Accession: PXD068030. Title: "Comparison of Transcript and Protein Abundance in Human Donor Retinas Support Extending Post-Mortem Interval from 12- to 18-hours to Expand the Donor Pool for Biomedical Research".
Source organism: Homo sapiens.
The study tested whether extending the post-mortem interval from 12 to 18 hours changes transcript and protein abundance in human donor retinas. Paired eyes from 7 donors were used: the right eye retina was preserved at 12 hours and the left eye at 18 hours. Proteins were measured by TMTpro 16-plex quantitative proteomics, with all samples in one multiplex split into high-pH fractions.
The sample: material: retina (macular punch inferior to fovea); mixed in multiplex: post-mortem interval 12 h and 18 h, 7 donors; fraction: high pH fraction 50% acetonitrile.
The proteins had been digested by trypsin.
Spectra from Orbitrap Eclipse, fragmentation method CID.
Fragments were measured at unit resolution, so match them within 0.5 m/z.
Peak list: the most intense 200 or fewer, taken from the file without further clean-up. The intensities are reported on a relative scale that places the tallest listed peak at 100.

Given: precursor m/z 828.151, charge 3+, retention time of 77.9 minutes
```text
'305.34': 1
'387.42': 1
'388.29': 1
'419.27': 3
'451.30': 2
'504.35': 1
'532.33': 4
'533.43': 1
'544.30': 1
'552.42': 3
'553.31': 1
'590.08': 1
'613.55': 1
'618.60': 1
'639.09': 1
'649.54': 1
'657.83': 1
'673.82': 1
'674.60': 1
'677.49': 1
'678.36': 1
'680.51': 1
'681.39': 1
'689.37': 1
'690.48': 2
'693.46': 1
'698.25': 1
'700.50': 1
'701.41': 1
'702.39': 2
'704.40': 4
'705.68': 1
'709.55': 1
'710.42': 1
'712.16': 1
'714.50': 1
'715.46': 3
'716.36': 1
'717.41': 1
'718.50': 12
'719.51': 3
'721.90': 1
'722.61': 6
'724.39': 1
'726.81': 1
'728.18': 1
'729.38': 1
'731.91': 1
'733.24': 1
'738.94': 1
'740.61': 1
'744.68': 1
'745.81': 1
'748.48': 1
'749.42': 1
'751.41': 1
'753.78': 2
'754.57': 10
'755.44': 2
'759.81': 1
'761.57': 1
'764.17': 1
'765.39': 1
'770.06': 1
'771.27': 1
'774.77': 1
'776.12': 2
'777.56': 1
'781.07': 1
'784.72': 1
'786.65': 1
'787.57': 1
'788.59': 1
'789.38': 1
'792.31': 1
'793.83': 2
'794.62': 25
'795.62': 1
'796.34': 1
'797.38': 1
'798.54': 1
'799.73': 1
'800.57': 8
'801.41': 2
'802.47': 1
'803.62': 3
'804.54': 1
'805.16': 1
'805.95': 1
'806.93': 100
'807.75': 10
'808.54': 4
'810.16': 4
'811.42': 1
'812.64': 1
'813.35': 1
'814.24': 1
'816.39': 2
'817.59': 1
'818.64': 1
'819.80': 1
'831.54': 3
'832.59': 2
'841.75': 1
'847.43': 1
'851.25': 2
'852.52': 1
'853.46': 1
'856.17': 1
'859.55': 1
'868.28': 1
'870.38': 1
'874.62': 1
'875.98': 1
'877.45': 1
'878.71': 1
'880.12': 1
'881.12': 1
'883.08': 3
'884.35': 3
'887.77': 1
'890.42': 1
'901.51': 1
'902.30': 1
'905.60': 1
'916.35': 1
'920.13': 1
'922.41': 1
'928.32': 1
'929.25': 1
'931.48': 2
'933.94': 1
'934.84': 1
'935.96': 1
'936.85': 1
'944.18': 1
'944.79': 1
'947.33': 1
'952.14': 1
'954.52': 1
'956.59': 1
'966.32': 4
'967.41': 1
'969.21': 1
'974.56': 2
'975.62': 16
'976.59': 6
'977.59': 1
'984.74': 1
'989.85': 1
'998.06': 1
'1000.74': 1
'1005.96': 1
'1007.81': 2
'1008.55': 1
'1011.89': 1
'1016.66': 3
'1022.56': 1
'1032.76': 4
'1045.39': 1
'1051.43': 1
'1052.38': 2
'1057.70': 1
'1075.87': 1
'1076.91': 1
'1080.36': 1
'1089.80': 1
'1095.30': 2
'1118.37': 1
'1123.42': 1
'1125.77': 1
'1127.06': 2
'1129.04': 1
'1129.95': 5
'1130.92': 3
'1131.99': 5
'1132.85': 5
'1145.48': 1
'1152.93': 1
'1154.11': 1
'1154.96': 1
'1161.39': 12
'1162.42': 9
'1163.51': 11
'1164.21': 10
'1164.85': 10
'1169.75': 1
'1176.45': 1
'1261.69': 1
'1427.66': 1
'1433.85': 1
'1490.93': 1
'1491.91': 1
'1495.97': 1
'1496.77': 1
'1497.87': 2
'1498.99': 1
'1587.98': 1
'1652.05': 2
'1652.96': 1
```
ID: (+304.21)-NIWIPM(+15.99)K(+304.21)PYYTK(+304.21)
Match probability: 99%
Mods: a TMTpro tag on the N-terminus, oxidation on M6, a TMTpro tag on K7 and a TMTpro tag on K12 | Chemical formula: C100[13C]21H187N19[15N]6O27S | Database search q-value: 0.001 | Measured neutral mass: 2481.431 Da
Labelled peaks: 419.27 -> b1 | 451.30 -> y1 | 532.33 -> b2 | 533.43 -> b2 iso1 | 552.42 -> y2 | 553.31 -> y2 iso1 | 690.48 -> a3 | 704.40 -> y6^2 | 715.46 -> y3 | 716.36 -> y3 iso1 | 718.50 -> b3 | 719.51 -> b3 iso1 | 754.57 -> b7^2 | 831.54 -> b4 | 832.59 -> b4 iso1 | 883.08 -> y9^2 | 966.32 -> b10^2 | 975.62 -> y5 | 976.59 -> y5 iso1 | 1016.66 -> b11^2 | 1032.76 -> y11^2 | 1652.05 -> y8 | 1652.96 -> y8 iso1